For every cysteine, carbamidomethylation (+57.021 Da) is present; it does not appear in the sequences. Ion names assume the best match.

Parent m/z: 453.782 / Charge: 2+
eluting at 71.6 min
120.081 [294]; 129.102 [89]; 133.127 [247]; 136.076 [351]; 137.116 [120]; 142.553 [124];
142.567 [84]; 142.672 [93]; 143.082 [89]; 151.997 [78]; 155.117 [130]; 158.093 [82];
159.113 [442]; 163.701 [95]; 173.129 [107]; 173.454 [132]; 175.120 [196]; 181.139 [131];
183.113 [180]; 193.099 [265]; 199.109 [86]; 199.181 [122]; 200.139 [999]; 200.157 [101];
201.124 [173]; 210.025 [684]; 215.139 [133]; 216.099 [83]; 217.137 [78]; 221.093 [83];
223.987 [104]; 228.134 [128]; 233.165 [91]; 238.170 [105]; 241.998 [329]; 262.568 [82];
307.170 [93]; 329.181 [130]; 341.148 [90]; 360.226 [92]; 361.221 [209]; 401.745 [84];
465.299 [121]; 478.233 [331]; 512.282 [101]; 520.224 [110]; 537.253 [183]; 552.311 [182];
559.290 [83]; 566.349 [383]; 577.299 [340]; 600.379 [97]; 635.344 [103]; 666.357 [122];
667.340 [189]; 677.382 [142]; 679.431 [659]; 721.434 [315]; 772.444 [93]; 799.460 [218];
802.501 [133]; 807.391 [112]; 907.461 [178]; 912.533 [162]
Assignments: 238.17 (y2) | 465.30 (y4) | 566.35 (y5) | 679.43 (y6) | 228.13 (b2) | 133.13 (y1-H2O) | 200.14 (a2) | 329.18 (internal-ITN)
Likeliest peptide: NIITNLSK(+4), probability 70%

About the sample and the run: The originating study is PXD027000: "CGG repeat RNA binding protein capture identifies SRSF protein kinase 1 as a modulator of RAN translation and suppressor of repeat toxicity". The sample originates from Homo sapiens. Conditions of this sample: strain: HEK293T; material: cells; extract: FLAG pull-down of PP7-tagged RNA. Protein digestion was performed with trypsin. Note that the data were acquired on Orbitrap Fusion with HCD fragmentation.